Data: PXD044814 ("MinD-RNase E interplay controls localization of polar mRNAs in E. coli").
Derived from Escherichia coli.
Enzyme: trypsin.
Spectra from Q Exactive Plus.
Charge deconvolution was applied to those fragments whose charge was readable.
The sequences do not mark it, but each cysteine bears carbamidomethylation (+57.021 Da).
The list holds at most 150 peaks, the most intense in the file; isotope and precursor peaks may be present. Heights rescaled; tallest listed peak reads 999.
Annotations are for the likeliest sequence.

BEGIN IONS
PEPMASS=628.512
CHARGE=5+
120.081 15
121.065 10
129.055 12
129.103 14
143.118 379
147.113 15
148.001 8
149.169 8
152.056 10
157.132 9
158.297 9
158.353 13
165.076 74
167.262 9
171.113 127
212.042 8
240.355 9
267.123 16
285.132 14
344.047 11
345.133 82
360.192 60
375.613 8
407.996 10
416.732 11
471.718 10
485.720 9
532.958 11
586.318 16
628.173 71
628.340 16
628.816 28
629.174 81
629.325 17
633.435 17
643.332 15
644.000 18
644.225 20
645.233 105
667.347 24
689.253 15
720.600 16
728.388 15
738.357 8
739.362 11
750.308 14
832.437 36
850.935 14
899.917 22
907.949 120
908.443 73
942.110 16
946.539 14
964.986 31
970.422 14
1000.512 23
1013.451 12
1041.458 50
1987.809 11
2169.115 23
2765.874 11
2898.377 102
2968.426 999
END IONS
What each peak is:
m/z 147.113: y1
m/z 416.732: y7^2
m/z 586.318: y10^2
m/z 728.388: y12^2
m/z 907.949: y15^2
m/z 643.332: y16^3
m/z 2169.115: y19
m/z 2968.426: y26
m/z 171.113: b2
m/z 970.422: b9
m/z 485.720: b9^2
m/z 129.103: y1-18
m/z 143.118: a2
m/z 285.132: int. HF
m/z 120.081: imm(F)
m/z 908.443: y15^2 iso1
Suggested sequence: GLADDDHFVGLAIDEDRQPELTAERVEK (prob. 0.90)
Theoretical neutral mass: 3137.5265 Da; Intensity explained: 61%; Cleavages seen: 8 of 27; Protein match: Flavodoxin 1 (fldA, P61951); Location: 132-159; Observed mass: 3137.524 Da; Order taken from the database: G1-L2, A3-V9, G10-A12, D14-D16, R17-Q18, P19-L21, T22-E27